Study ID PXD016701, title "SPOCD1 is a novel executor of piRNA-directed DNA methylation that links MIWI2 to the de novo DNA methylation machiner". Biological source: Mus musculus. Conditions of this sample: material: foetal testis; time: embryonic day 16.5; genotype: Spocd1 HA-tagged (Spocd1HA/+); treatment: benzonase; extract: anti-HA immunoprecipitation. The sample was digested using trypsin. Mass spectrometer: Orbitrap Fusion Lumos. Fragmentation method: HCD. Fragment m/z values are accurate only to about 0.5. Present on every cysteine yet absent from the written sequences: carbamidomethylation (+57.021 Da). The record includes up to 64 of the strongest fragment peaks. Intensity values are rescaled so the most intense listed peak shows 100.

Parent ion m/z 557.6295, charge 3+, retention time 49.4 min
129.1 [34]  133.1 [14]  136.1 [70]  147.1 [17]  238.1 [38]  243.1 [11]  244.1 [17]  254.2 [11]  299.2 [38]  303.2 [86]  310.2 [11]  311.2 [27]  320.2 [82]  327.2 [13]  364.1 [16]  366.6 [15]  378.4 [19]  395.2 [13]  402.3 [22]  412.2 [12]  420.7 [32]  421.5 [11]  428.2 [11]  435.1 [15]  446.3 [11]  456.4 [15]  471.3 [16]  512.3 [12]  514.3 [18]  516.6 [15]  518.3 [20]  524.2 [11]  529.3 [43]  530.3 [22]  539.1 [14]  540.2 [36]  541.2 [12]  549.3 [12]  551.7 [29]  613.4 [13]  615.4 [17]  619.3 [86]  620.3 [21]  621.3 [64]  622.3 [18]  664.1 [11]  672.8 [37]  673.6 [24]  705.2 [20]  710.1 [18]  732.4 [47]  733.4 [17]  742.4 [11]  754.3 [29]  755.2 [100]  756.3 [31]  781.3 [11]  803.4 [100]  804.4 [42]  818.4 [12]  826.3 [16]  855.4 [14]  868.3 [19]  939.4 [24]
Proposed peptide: YYDKNAIAITNKEK [99%]
Modified residues: none
Formula: C75H119N19O24
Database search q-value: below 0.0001
Protein match: Stromal membrane-associated protein 1 (Smap1, Q91VZ6)
Location: 128-141
Observed mass: 1669.867 Da
Order not fixed by the main ion series: K4-A6, N11-E13
Assignments: 136.1 imm(Y); 147.1 y1; 299.2 a2; 310.2 y5++; 327.2 b2; 366.6 y6++; 402.3 y7++; 518.3 y4; 615.4 y11++; 619.3 y5; 620.3 y5 isotope; 672.8 y12++; 732.4 y6; 733.4 y6 isotope; 755.2 b6; 756.3 b6 isotope; 803.4 y7; 804.4 y7 isotope; 868.3 b7; 939.4 b8